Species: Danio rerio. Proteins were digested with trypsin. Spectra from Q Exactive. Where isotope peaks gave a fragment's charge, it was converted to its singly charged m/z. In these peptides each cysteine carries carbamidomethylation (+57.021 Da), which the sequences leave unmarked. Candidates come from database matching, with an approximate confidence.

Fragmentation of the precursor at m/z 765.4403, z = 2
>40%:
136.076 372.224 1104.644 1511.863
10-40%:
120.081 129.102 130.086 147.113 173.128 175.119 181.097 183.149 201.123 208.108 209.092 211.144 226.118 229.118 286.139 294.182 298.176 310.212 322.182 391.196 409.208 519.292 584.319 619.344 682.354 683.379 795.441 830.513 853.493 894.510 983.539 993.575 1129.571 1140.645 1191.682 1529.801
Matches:
* QPISPLVLYFPQK, near certain
PTMs: none
Molecular formula: C75H116N16O18
Calculated monoisotopic mass: 1528.8654 Da
Precursor error: +0.5 ppm
Measured neutral mass: 1528.866 Da
Order not fixed by the main ion series: Q1-P2, P5-L6, P11-Q12
Fragment annotation:
immonium F	120.081
y1-H2O	129.102
y1-NH3	130.086
immonium Y	136.076
y1	147.113
int IS-CO	173.128
int PI-CO	183.149
int IS	201.123
b2-H2O	208.108
b2-NH3	209.092
int PI	211.144
b2	226.118
int PIS	298.176
int PLV	310.212
y3	372.224
b4-NH3	409.208
y4	519.292
b6-NH3	619.344
y5	682.354
y6	795.441
b8-H2O	830.513
y7	894.510
b9-H2O	993.575
y9	1104.644
b10-H2O	1140.645
y10	1191.682